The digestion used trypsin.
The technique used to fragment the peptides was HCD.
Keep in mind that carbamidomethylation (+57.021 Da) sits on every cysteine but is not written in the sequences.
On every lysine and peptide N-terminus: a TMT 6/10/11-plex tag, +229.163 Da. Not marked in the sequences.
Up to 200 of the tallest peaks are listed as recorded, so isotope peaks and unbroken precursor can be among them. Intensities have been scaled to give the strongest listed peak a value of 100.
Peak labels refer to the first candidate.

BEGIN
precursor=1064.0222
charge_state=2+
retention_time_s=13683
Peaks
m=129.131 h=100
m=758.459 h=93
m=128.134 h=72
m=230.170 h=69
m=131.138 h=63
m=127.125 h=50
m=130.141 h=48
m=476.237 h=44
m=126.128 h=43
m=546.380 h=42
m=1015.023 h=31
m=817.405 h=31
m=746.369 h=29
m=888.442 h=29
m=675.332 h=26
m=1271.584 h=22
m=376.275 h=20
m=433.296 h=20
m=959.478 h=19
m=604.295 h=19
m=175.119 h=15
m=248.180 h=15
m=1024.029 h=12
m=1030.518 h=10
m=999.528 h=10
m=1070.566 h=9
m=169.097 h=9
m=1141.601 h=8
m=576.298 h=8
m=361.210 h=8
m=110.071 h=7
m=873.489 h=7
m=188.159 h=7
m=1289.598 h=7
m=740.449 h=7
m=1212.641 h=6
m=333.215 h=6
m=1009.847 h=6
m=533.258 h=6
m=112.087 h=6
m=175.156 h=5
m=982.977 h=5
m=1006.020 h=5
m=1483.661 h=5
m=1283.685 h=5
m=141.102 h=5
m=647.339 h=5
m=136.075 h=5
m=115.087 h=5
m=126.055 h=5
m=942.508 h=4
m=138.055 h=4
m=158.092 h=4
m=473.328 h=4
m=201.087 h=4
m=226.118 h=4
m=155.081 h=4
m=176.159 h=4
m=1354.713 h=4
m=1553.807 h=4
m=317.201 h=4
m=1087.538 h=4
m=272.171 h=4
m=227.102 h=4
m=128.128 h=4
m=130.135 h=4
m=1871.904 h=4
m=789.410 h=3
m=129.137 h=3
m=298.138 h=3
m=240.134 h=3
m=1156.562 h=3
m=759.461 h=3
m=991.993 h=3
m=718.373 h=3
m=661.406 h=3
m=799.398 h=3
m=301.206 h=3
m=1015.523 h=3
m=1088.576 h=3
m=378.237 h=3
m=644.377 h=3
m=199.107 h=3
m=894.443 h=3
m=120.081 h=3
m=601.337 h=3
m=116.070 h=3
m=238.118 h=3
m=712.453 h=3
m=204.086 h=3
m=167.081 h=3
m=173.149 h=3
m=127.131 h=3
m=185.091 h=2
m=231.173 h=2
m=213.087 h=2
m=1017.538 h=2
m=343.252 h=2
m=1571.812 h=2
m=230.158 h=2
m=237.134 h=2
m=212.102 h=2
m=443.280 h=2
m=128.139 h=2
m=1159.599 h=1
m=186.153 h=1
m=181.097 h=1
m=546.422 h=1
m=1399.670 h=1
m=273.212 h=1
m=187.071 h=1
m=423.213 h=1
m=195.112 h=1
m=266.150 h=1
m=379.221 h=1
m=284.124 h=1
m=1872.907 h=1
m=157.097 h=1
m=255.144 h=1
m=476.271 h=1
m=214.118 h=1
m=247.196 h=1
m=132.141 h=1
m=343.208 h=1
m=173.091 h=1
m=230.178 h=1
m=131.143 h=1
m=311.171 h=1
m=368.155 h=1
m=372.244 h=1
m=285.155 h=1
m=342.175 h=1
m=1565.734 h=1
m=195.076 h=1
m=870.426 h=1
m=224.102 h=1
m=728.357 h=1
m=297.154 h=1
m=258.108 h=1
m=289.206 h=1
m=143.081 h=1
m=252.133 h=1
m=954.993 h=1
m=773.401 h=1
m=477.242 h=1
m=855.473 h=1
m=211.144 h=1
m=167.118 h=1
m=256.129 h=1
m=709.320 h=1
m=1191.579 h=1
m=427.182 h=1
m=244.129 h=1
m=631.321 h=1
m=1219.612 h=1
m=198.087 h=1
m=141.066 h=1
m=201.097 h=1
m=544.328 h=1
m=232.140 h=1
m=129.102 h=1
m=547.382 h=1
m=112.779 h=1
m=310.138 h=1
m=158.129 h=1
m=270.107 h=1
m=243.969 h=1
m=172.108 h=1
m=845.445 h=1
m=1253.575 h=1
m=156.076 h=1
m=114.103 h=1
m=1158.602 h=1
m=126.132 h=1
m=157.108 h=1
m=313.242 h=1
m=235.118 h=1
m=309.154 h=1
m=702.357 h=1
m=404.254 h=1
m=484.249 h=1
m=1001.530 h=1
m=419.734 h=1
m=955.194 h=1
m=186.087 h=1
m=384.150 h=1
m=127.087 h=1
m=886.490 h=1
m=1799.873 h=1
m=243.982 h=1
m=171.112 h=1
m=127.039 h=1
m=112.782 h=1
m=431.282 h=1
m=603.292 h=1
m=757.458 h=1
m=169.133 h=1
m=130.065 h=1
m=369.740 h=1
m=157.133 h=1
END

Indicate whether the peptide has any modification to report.
Yes, it is modified: phosphorylation on S12.

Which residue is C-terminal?
It is lysine (K).

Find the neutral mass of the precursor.
By the relation M = (m/z − 1.00728) × 2, M is 2126.030 Da.

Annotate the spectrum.
376.275 y1 +K, 433.296 y2 +G, 546.380 y3 +L, 661.406 y4 +D, 758.459 y5 +P, 873.489 y6 +D, 361.210 b1 +M, 476.237 b2 +D, 533.258 b3 +G, 604.295 b4 +A, 675.332 b5 +A, 746.369 b6 +A, 817.405 b7 +A, 888.442 b8 +A, 959.478 b9 +A, 1030.518 b10 +A, 1087.538 b11 +G, 644.377 y4-NH3, 740.449 y5-H2O, 855.473 y6-H2O, 942.508 y7-H3PO4, 999.528 y8-H3PO4, 1070.566 y9-H3PO4, 1141.601 y10-H3PO4, 1212.641 y11-H3PO4, 1283.685 y12-H3PO4, 1354.713 y13-H3PO4, 1553.807 y16-H3PO4, 728.357 b6-H2O, 799.398 b7-H2O, 870.426 b8-H2O, 1156.562 b12-H3PO4, 1271.584 b13-H3PO4, 1483.661 b15-H3PO4, 333.215 a1, 576.298 a4, 647.339 a5, 718.373 a6, 789.410 a7, 1015.023 precursor-H3PO4 2+, 115.087 int AA-CO, 143.081 int AA, 171.112 int LG, 185.091 int DP-CO, 213.087 int DP, 214.118 int AAA, 285.155 int AAAA, 230.170 tag ion, 126.128 tag reporter, 126.132 tag reporter, 127.125 tag reporter, 127.131 tag reporter, 128.128 tag reporter, 128.134 tag reporter, 128.139 tag reporter, 129.131 tag reporter, 129.137 tag reporter, 130.135 tag reporter, 130.141 tag reporter, 131.138 tag reporter, 131.143 tag reporter, 132.141 tag reporter 13C, 231.173 tag ion 13C, 477.242 b2 13C, 547.382 y3 13C, 759.461 y5 13C, 1015.523 precursor-H3PO4 2+ 13C

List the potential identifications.
MDGAAAAAAAGS[+79.9663]DPDLGK
Posterior probability: 90%

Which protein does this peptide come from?
Flagellar associated protein (CHLRE_14g614850v5, A0A2K3CXH6), residues 729 to 746.

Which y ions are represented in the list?
y1, y2, y3, y4, y5 and y6.